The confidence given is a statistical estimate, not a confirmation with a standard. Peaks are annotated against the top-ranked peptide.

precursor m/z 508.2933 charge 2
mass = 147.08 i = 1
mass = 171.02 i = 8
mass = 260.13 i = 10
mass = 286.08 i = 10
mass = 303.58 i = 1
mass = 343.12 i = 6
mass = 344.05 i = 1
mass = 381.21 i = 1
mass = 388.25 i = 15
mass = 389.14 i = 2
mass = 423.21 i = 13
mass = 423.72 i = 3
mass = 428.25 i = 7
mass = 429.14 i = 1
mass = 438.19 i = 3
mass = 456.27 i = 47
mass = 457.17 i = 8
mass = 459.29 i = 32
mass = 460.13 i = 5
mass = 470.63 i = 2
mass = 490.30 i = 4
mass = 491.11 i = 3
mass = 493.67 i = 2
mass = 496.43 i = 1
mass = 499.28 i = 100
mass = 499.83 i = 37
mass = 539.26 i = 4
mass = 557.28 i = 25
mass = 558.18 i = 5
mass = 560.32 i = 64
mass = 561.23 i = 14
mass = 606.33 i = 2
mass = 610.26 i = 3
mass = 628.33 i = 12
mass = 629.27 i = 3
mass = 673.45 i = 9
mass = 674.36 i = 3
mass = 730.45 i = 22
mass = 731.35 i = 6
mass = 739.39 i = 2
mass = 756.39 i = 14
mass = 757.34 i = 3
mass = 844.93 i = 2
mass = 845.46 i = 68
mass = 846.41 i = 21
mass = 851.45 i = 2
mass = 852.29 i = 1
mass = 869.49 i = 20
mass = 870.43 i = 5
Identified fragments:
147.08 y1
260.13 y2
388.25 y3
628.33 b5
756.39 b6
869.49 b7
610.26 b5-H2O
739.39 b6-NH3
851.45 b7-H2O
499.28 precursor-H2O(2+)
389.14 y3+i
629.27 b5+i
757.34 b6+i
852.29 b7-H2O+i
870.43 b7+i
Ranking: {"EQELQKLK": "65%", "QEELKQLK": "15%"}
More than one sequence is compatible with the scan.

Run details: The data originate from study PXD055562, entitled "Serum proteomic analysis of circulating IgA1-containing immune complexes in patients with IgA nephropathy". Species sampled: Homo sapiens. Recorded for this sample: material: blood serum; extract: monomeric IgA1 fraction. Enzymatic digestion was performed using trypsin. Instrument for these spectra: LTQ Orbitrap Velos. The fragment scans are low resolution (about ±0.5 m/z).